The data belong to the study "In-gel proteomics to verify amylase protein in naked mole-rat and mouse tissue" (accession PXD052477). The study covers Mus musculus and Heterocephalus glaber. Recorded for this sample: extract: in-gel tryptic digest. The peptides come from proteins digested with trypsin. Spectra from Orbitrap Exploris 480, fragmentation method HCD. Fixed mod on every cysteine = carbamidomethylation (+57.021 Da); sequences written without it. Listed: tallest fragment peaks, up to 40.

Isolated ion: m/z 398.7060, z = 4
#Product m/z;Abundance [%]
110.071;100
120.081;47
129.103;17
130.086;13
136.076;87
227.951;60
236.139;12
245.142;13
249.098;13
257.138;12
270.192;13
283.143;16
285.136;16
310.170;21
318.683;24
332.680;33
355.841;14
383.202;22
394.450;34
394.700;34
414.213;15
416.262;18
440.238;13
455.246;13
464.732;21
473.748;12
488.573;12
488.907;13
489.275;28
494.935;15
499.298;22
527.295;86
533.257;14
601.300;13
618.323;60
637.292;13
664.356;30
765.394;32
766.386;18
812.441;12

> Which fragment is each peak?
110.07  immonium H
120.08  immonium F
129.10  y(1)-H2O
130.09  y(1)-NH3
136.08  immonium Y
236.14  y(4)-H2O++
245.14  y(4)++
270.19  b(2)
332.68  b(5)++
355.84  y(8)+++
383.20  y(6)++
394.45  precursor-NH3++++
394.70  precursor-NH3++++ 13C
414.21  b(6)++
464.73  y(7)++
489.28  y(4)
499.30  a(4)
527.30  b(4)
533.26  y(8)++
601.30  y(5)-NH3
618.32  y(5)
664.36  b(5)
765.39  y(6)

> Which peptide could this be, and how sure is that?
RIEQHYFEERGK - 0.99

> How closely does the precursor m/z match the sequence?
The theoretical value, m/z 398.7048, yields a relative error of +2.9 ppm.

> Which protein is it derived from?
Metaxin-2 (MTX2, A0A0P6JBE8, Heterocephalus glaber), residues 248 to 259; the same sequence is also encoded elsewhere (other genes: 1).

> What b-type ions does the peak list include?
b2, b4, b5 and b6.

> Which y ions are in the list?
y4, y5, y6, y7 and y8.